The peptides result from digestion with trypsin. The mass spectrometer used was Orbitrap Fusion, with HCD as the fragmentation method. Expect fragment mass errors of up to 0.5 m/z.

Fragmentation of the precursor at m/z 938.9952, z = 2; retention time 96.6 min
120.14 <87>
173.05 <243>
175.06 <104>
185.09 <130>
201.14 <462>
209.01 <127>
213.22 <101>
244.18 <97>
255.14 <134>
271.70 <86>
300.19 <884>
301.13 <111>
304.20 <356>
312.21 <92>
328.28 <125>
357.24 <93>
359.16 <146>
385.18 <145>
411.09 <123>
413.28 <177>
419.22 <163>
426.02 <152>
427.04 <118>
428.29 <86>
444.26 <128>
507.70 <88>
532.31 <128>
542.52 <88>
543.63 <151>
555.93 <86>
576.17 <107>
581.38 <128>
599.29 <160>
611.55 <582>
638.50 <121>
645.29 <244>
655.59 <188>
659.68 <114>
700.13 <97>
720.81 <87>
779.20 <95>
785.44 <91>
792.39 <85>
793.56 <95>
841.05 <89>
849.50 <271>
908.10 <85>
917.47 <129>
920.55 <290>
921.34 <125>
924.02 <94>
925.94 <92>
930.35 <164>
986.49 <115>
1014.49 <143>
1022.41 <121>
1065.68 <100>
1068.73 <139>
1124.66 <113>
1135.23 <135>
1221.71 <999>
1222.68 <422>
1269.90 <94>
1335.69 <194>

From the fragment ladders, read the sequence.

The precursor ion (m/z 938.9952, charge 2+) has a neutral mass of 1875.976 Da.

y-ion ladder, read starting at the C-terminus, from H2O plus a proton (19.018):
y1 175.06: +156.04 = R
y2 304.20: +129.14 = E
y3 419.22: +115.02 = D
y4 532.31: +113.09 = L/I
y5 645.29: +112.98 = L/I
y6 792.39: +147.10 = F
y7 849.50: +57.11 = G
y8 920.55: +71.05 = A
y10 1124.66: +204.11 = a gap (could be F + G, or G + M(+15.99), in either order)
y11 1221.71: +97.05 = P
y12 1335.69: +113.98 = N
Difference between MH+ and the last y ion: 541.29 = residues not identified by this step

From a start of one proton (1.007), the b ions read from the N-terminal end:
b2 201.14: +200.13 = a gap (could be A + E, or L/I + S, or T + V, in either order)
b3 300.19: +99.05 = V
b4 413.28: +113.09 = L/I

Joining the ladders at b 413.28 and y 1335.69: 129.02 = E

Partial sequence: (200.13 Da)VLENP(204.11 Da)AGFLLDER. I and L are not distinguished.

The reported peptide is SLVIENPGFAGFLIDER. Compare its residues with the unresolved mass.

The gap of 200.13 is SL, calculated 200.116.
The gap of 204.11 is GF, calculated 204.090.
Calculated mass 1875.973 Da; observed 1875.976 Da.

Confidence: near certain
Identified fragments: 175.06 is y1, 304.20 is y2, 419.22 is y3, 532.31 is y4, 645.29 is y5, 792.39 is y6, 849.50 is y7, 920.55 is y8, 1124.66 is y10, 1221.71 is y11, 611.55 is y11^2, 1335.69 is y12, 201.14 is b2, 300.19 is b3, 413.28 is b4, 173.05 is a2, 120.14 is imm(F), 1222.68 is y11 iso1